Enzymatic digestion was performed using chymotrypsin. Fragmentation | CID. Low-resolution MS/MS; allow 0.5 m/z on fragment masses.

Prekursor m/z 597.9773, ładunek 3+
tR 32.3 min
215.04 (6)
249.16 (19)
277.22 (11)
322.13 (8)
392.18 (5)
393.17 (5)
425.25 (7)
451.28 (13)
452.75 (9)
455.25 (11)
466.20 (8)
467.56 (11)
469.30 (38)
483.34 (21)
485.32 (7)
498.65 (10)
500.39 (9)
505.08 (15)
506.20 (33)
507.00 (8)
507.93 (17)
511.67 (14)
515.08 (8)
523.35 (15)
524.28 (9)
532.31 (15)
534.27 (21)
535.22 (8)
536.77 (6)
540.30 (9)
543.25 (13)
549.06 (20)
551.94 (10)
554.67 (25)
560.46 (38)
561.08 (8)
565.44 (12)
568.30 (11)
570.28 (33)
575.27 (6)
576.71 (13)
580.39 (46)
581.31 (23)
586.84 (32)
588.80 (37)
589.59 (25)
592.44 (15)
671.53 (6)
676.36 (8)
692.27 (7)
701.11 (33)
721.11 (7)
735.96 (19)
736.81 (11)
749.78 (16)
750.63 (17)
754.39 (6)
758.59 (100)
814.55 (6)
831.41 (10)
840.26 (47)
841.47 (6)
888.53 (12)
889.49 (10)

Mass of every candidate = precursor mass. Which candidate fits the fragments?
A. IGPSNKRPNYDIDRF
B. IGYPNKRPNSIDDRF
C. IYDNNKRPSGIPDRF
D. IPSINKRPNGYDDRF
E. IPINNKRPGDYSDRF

Answer: C, IYDNNKRPSGIPDRF.

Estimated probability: 0.99
Peaks accounted for:
| m/z | ion |
|---|---|
| 249.16 | a2 |
| 277.22 | b2 |
| 322.13 | y2 |
| 392.18 | b3 |
| 452.75 | b7++ or b12+++ |
| 506.20 | b4 |
| 507.00 | b4 13C |
| 534.27 | y4 |
| 535.22 | y4 13C |
| 543.25 | b14+++ |
| 560.46 | y14+++ |
| 586.84 | y10++ |
| 701.11 | y12++ |
| 735.96 | b13++ |
| 758.59 | y13++ |
| 840.26 | y14++ |
| 888.53 | y8 |